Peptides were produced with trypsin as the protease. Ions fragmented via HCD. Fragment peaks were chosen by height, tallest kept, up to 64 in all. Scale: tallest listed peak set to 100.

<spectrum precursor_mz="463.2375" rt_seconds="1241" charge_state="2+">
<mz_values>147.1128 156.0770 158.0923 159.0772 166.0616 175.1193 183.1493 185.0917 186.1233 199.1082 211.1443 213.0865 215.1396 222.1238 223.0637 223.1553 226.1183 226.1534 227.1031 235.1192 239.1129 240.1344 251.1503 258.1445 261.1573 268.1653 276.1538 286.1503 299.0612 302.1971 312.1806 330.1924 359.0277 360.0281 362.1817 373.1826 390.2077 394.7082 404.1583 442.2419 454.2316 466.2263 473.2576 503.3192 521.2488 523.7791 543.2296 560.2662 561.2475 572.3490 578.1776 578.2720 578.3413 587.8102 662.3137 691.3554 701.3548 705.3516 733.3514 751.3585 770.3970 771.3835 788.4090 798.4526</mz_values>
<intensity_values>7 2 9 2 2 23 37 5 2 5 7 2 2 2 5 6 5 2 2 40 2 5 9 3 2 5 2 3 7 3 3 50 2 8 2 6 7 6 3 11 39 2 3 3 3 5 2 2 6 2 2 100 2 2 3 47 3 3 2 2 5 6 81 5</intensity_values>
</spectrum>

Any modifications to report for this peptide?
No, there is none to report.

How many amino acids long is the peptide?
Its length is 9 residues.

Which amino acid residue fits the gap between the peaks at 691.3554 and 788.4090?
Gap 97.0536: proline (P), residue mass 97.0528.

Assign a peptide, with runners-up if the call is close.
1. HPIGMSGAR (prob. 99%)

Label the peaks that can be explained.
y1-NH3	158.0923
y1	175.1193
int PI-CO	183.1493
int PI	211.1443
b2	235.1192
int PIG	268.1653
y3-NH3	286.1503
b3-H2O	330.1924
y4-NH3	373.1826
y4	390.2077
y8 2+	394.7082
precursor-H2O 2+	454.2316
y5	521.2488
y6-H2O	560.2662
y6-NH3	561.2475
y6	578.2720
b7-H2O	662.3137
y7	691.3554
b8-H2O	733.3514
b8	751.3585
y8-H2O	770.3970
y8-NH3	771.3835
y8	788.4090